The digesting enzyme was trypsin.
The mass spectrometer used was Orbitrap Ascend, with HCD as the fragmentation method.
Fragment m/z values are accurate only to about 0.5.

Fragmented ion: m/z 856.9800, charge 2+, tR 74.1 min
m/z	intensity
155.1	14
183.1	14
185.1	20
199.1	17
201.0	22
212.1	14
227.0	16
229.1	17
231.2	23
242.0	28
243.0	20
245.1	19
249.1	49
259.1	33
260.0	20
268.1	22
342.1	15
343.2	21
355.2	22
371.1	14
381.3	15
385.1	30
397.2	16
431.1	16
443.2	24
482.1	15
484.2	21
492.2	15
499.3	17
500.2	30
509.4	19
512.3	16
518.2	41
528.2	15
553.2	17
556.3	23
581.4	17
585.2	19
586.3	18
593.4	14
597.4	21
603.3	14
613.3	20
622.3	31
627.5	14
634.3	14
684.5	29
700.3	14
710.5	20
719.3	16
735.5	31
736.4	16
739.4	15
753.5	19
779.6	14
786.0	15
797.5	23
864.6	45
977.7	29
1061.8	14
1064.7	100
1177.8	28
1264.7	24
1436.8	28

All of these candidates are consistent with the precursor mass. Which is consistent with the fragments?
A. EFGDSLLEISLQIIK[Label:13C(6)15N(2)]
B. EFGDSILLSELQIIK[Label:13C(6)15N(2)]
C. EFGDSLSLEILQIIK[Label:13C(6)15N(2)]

C, EFGDSLSLEILQIIK[Label:13C(6)15N(2)].

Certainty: 99%
What each peak is: 155.1 is y1 | 249.1 is a2 | 259.1 is b2-H2O | 268.1 is y2 | 381.3 is y3 | 431.1 is b4-H2O | 492.2 is y4-NH3 | 509.4 is y4 | 518.2 is b5-H2O | 622.3 is y5 | 735.5 is y6 | 864.6 is y7 | 977.7 is y8 | 1064.7 is y9 | 1177.8 is y10 | 1264.7 is y11 | 1436.8 is y13